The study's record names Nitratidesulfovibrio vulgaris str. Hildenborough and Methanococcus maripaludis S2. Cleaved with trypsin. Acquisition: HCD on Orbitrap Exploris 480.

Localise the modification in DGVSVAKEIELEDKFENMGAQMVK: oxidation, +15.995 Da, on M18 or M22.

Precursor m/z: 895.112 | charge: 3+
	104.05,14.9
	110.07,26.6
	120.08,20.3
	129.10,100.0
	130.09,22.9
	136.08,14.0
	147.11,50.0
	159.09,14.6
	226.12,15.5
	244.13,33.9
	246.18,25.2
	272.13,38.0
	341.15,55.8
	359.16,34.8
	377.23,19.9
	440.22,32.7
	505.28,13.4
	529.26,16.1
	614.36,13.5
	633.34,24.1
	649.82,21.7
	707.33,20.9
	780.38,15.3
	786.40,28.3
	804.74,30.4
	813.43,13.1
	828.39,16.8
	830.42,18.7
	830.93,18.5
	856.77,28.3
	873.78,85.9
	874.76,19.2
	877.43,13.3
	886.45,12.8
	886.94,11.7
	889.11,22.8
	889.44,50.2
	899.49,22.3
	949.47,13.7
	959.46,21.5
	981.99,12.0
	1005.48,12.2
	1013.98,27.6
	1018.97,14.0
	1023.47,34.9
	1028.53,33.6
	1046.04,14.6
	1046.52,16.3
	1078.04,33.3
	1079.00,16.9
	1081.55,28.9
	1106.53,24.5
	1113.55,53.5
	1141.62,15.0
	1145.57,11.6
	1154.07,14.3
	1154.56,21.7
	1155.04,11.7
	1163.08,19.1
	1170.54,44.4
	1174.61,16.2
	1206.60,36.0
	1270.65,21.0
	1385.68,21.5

M18 is the modified position, so the peptide reads DGVSVAKEIELEDKFENM[Oxidation]GAQMVK. The ion evidence from y3 at 377.23, y4 at 505.28 and y6 at 633.34 matches a modified M18 and not a modification on M22.

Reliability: 99%
Ion assignments: y1 at 147.11, y2 at 246.18, y3 at 377.23, y4 at 505.28, y6 at 633.34, y7 at 780.38, y9 at 1023.47, y10 at 1170.54, y11 2+ at 649.82, y12 2+ at 707.33, y14 2+ at 828.39, y16 2+ at 949.47, y17 2+ at 1013.98, y18 2+ at 1078.04, y19 2+ at 1113.55, y20 2+ at 1163.08, y21 2+ at 1206.60, y21 3+ at 804.74, y23 3+ at 856.77, b3 at 272.13, b4 at 359.16, b6 at 529.26, b8 at 786.40, b9 at 899.49, b10 at 1028.53, b11 at 1141.62, b12 at 1270.65, b13 at 1385.68, b15 2+ at 830.93, y1-H2O at 129.10, y1-NH3 at 130.09, y8-CH4SO at 830.42, y9-CH4SO at 959.46, y10-CH4SO at 1106.53, y17-NH3 2+ at 1005.48, y18-CH4SO 2+ at 1046.04, y19-CH4SO 2+ at 1081.55, y20-H2O 2+ at 1154.07, y20-NH3 2+ at 1154.56, y21-CH4SO 2+ at 1174.61, b4-H2O at 341.15, b5-H2O at 440.22, b16-H2O 2+ at 886.45, b16-NH3 2+ at 886.94, a3 at 244.13, p-CH4SO 3+ at 873.78, p-H2O 3+ at 889.11, p-NH3 3+ at 889.44, Imm-M at 104.05, Imm-F at 120.08